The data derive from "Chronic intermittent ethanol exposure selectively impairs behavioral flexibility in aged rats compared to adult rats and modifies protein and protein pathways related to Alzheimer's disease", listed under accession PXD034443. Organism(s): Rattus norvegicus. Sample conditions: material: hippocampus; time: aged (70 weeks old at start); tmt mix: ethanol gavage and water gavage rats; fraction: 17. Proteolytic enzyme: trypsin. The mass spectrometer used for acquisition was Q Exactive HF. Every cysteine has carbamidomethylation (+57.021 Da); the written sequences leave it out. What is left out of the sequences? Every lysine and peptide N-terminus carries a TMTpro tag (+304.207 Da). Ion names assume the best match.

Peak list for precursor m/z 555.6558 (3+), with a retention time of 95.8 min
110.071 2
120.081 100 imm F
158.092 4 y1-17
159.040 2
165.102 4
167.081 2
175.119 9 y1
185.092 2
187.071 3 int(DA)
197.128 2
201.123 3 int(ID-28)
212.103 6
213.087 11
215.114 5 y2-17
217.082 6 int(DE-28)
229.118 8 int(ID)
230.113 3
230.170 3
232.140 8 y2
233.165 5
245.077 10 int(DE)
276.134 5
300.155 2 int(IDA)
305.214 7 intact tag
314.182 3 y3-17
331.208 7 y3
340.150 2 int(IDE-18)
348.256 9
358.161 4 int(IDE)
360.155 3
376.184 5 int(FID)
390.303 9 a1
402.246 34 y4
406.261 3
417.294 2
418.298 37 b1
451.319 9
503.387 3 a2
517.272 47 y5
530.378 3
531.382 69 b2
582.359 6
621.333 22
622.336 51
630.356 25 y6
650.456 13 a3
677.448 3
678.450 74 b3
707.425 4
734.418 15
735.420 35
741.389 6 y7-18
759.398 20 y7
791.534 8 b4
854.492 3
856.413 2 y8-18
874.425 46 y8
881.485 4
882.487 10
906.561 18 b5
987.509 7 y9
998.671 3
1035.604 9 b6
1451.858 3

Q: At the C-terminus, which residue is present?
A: Arginine, written R.

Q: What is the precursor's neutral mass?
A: The value is 1663.946 Da, the product of (m/z − 1.00728) and 3.

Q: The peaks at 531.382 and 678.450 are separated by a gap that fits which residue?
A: The residue matching the gap of 147.068 is phenylalanine (F), residue mass 147.068.

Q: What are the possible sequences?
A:
1. ILFIDEIDAVGR, 99%

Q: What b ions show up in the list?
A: b1, b2, b3, b4, b5 and b6.

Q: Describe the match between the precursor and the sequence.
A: The m/z calculates to 555.6563, so the error is -0.8 ppm.

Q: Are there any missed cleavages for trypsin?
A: No missed cleavages.